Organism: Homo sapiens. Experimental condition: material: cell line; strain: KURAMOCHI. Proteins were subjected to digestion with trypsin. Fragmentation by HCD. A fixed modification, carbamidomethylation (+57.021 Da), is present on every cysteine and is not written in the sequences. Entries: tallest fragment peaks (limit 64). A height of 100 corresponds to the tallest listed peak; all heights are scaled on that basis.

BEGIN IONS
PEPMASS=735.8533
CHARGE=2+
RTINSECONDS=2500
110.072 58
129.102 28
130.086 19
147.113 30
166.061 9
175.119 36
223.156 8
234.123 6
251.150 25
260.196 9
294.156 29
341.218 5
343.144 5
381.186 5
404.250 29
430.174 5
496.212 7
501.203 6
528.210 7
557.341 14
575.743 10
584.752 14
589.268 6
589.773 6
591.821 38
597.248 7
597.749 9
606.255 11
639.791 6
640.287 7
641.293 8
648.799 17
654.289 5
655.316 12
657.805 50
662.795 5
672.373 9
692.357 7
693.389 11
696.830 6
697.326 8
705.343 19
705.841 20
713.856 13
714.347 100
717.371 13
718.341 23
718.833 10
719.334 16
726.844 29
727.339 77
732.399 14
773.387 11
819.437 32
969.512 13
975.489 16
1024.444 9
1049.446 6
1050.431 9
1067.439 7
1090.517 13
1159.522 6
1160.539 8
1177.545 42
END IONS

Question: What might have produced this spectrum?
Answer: (carb)-LHSDQDRGDGSLK
Estimated probability: 99%
Other candidates: -

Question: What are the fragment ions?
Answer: 110.072 -> imm. H | 129.102 -> a(1) | 130.086 -> y(1)-NH3 | 147.113 -> y(1) | 260.196 -> y(2) | 294.156 -> b(2) | 381.186 -> b(3) | 404.250 -> y(4) | 496.212 -> b(4) | 589.268 -> y(11)++ | 589.773 -> y(11)++ 13C | 597.248 -> b(11)-H2O++ | 597.749 -> b(11)-NH3++ | 606.255 -> b(11)++ | 648.799 -> y(12)-H2O++ | 654.289 -> b(12)-NH3++ | 657.805 -> y(12)++ | 662.795 -> b(12)++ | 726.844 -> parent-H2O++ | 727.339 -> parent-NH3++ | 732.399 -> y(7) | 975.489 -> y(9) | 1049.446 -> b(9)-H2O | 1050.431 -> b(9)-NH3 | 1067.439 -> b(9) | 1090.517 -> y(10) | 1159.522 -> y(11)-H2O | 1177.545 -> y(11)

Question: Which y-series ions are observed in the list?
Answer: y1, y2, y4, y7, y9, y10, y11 and y12.